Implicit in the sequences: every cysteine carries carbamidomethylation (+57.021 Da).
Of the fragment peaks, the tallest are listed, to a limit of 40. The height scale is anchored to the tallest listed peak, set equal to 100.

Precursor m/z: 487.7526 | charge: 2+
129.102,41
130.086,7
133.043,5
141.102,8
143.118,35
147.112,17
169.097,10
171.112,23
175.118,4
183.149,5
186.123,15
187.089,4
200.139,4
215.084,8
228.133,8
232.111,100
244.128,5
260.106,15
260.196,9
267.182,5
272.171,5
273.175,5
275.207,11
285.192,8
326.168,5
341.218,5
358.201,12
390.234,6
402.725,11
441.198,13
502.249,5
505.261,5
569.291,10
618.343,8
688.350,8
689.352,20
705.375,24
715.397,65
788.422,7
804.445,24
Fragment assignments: y1 +K 147.11, y2 +K 275.21, y3 +D 390.23, y4 +D 505.26, y5 +L 618.34, y6 +P 715.40, y6²⁺ 358.20, b2 +CV 260.11, y1-H2O 129.10, y1-NH3 130.09, y4-H2O²⁺ 244.13, a1 133.04, a2 232.11, internal PLD 326.17, internal PLDD 441.20, internal PLDDK 569.29
What it could be:
- CVPLDDKK	99%
Chemical formula: C41H71N11O14S; Calculated mass: 973.4903 Da; Mass error: +0.4 ppm; Backbone bonds with an ion: 6 of 7; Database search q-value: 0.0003; Precursor neutral mass: 973.491 Da; Order not shown by the fragments: C1-V2

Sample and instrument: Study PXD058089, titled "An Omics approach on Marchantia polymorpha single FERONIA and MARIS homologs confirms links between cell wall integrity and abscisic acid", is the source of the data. The biological source of the sample is Marchantia polymorpha. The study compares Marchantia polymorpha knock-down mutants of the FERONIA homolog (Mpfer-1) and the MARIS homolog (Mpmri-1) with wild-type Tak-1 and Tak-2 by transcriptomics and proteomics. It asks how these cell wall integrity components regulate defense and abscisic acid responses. Experimental condition: run type: fraction series; material: thallus with rhizoids; pooled conditions: Tak-1, Tak-2, Mpfer-1, Mpmri-1; extract: strong cation exchange fractionation; fraction: SCX fraction 6. Enzymatic digestion was performed using trypsin. Mass spectrometer Q Exactive Plus, fragmentation HCD.